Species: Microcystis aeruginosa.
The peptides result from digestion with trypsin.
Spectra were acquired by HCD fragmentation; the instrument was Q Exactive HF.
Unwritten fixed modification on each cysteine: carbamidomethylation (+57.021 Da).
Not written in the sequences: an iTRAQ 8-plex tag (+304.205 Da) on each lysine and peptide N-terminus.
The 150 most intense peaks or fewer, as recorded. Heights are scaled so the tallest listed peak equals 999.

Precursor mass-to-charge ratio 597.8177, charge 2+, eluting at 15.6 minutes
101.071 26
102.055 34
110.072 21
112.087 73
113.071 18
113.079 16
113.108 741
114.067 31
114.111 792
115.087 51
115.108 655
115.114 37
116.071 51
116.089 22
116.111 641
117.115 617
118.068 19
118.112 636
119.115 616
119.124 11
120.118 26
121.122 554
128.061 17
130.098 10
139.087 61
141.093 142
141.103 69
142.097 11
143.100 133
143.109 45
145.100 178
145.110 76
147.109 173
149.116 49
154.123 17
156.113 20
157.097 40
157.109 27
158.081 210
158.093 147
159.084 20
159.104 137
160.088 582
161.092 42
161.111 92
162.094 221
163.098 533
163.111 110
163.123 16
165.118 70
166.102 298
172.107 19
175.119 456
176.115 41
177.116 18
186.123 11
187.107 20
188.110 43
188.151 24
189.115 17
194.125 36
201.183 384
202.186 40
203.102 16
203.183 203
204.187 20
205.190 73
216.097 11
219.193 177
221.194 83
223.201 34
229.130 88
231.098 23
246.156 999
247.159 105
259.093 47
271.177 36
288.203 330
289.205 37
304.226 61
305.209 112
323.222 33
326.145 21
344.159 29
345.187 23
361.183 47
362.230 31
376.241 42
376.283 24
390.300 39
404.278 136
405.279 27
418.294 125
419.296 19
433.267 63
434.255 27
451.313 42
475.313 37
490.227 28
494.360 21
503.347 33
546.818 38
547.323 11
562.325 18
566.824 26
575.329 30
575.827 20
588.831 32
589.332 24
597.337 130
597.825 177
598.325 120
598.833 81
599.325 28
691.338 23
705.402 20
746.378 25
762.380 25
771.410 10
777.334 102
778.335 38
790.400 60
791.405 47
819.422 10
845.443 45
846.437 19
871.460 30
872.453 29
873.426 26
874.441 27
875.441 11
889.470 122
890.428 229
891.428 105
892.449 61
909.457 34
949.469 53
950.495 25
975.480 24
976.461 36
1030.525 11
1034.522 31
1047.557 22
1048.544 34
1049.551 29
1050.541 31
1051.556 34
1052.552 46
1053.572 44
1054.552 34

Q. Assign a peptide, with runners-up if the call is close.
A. LGTEEDAR (prob. 0.99)

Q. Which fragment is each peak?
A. [(246.156, "y2"), (114.111, "reporter ion"), (113.108, "reporter ion"), (115.108, "reporter ion"), (116.111, "reporter ion"), (118.112, "reporter ion"), (117.115, "reporter ion"), (119.115, "reporter ion"), (121.122, "reporter ion"), (175.119, "y1"), (158.093, "y1-NH3"), (418.294, "b1"), (305.209, "tag ion"), (247.159, "y2 13C"), (777.334, "y7"), (229.130, "y2-NH3"), (112.087, "immonium R-NH3"), (949.469, "b6"), (361.183, "y3"), (390.300, "a1"), (778.335, "y7 13C"), (475.313, "b2"), (115.114, "reporter ion"), (102.055, "immonium E"), (344.159, "y3-NH3"), (490.227, "y4"), (157.109, "y1-H2O"), (120.118, "reporter ion"), (705.402, "b4"), (419.296, "b1 13C")]

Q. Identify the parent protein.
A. Protease (MAE_19290, B0JXC4), residues 203 to 210.